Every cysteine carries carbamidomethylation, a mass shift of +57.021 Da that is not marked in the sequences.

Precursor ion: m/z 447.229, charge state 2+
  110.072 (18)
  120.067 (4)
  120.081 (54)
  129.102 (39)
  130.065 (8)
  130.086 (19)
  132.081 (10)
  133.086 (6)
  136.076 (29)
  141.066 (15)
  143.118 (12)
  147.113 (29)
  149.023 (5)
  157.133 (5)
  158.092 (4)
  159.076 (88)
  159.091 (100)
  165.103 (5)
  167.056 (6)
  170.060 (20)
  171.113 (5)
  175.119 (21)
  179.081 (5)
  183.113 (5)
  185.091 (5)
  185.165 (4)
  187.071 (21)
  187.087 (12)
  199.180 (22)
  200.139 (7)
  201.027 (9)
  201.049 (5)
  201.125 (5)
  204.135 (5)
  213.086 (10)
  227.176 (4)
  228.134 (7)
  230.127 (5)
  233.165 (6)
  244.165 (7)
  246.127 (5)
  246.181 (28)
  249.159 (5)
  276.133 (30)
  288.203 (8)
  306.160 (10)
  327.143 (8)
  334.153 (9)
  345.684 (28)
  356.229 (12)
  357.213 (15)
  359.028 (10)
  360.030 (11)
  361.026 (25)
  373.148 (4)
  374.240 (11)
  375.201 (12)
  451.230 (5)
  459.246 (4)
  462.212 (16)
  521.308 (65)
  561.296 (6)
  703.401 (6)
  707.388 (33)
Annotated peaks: {"147.113": "y1", "246.181": "y2", "374.240": "y3", "521.308": "y4", "707.388": "y5", "187.071": "b2", "373.148": "b3", "129.102": "y1-H2O", "130.086": "y1-NH3", "356.229": "y3-H2O", "357.213": "y3-NH3", "345.684": "y5-NH3²⁺", "159.076": "a2", "200.139": "internal-QV-CO", "228.134": "internal-QV", "276.133": "internal-FQ", "306.160": "internal-WF-CO", "334.153": "internal-WF", "375.201": "internal-FQV", "462.212": "internal-WFQ", "120.081": "immonium F", "159.091": "immonium W"}
Best candidate: DAWFQVK (confidence 0.99)
Mods: none | Formula: C43H60N10O11 | Calculated monoisotopic mass: 892.4443 Da | Intensity explained: 63% | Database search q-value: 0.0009 | Protein's organism: Tenebrio molitor | Observed mass: 892.443 Da

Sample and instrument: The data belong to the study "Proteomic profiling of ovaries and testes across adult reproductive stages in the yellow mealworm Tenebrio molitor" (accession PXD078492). The analysed material came from Tenebrio molitor. Sample details: material: ovary; time: 1 days post-eclosion. The digesting enzyme was trypsin. MS/MS on Q Exactive HF, fragmentation by HCD.